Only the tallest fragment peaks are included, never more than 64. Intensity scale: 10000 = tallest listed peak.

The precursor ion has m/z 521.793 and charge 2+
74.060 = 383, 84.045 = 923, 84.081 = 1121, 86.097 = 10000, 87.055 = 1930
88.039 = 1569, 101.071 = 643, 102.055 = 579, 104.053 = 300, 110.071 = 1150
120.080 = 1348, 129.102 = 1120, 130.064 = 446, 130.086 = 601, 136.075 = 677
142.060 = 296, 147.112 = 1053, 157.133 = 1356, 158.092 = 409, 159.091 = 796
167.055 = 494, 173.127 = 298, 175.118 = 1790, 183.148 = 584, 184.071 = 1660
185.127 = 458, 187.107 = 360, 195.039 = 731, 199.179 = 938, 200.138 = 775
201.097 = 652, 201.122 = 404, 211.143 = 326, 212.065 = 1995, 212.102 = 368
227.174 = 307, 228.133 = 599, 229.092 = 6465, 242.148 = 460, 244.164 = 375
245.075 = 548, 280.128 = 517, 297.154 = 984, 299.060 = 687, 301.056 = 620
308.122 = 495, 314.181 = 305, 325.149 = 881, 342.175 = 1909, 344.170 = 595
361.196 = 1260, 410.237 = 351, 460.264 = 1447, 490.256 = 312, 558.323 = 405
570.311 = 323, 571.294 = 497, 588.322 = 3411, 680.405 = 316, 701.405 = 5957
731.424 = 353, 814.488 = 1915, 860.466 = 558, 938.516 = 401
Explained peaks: {"175.118": "y1 +R", "361.196": "y2 +W", "460.264": "y3 +V", "588.322": "y4 +Q", "701.405": "y5 +L", "814.488": "y6 +I", "229.092": "b2 +NN", "342.175": "b3 +I", "158.092": "y1-NH3", "344.170": "y2-NH3", "570.311": "y4-H2O", "571.294": "y4-NH3", "212.065": "b2-NH3", "325.149": "b3-NH3", "87.055": "a1", "201.097": "a2", "314.181": "a3", "199.179": "int(IL-CO)", "200.138": "int(NI-CO)", "227.174": "int(IL)", "228.133": "int(NI)", "242.148": "int(LQ)", "84.045": "imm(Q-NH3)", "86.097": "imm(L/I)", "101.071": "imm(Q)", "159.091": "imm(W)"}
Sequence: NNILQVWR
Match confidence: 99%
Molecular formula: C47H75N15O12
Share of listed intensity explained: 66%
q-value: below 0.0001

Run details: This sample is of Sparus aurata origin. Conditions of this sample: material: skin mucus; treatment: hypoxia. Digestion enzyme: trypsin. The data come from Q Exactive.